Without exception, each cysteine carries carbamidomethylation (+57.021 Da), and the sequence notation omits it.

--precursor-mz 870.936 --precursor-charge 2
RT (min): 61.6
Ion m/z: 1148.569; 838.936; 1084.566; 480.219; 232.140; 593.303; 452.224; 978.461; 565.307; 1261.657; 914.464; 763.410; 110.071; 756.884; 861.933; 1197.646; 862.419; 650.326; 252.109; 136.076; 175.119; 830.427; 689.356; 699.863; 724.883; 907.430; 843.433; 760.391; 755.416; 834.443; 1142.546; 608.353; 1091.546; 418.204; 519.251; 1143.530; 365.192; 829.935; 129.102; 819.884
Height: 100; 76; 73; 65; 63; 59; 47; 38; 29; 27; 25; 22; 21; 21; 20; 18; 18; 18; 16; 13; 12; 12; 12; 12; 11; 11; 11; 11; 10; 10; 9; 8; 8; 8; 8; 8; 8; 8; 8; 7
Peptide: IDNHIGIAM[Oxidation]AGLTADGR
Reliability: 99%
Molecular formula: C72H121N23O25S
Calculated mass: 1739.8625 Da
Matched intensity: 90%
Backbone bonds with an ion: 13 of 16
Protein match: Proteasome subunit alpha type (AXG93_138s1220, A0A176VNJ1)
Measured neutral mass: 1739.857 Da
Residues whose order the peaks leave open: I1-D2, G11-L12, A14-D15
Explained peaks: imm H = 110.07 | y1 = 175.12 | y2 = 232.14 | internal-NH = 252.11 | internal-NHI = 365.19 | y4 = 418.20 | a4 = 452.22 | b4 = 480.22 | y5 = 519.25 | a5 = 565.31 | b5 = 593.30 | b6 = 650.33 | y7 = 689.36 | y14 2+ = 699.86 | y15-CH4SO 2+ = 724.88 | y15 2+ = 756.88 | y8 = 760.39 | b7 = 763.41 | b8 = 834.44 | p-CH4SO 2+ = 838.94 | y9-CH4SO = 843.43 | p-H2O 2+ = 861.93 | p-NH3 2+ = 862.42 | y9 = 907.43 | y10-CH4SO = 914.46 | y10 = 978.46 | y12-CH4SO = 1084.57 | y11 = 1091.55 | y12 = 1148.57 | y13 = 1261.66

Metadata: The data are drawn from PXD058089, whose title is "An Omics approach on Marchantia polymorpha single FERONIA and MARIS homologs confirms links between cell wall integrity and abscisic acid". Material from Marchantia polymorpha was analysed. Experimental condition: run type: fraction series; material: thallus with rhizoids; pooled conditions: Tak-1, Tak-2, Mpfer-1, Mpmri-1; extract: strong cation exchange fractionation; fraction: SCX fraction 7. The proteins had been digested by trypsin. Run on Q Exactive Plus, fragmented with HCD.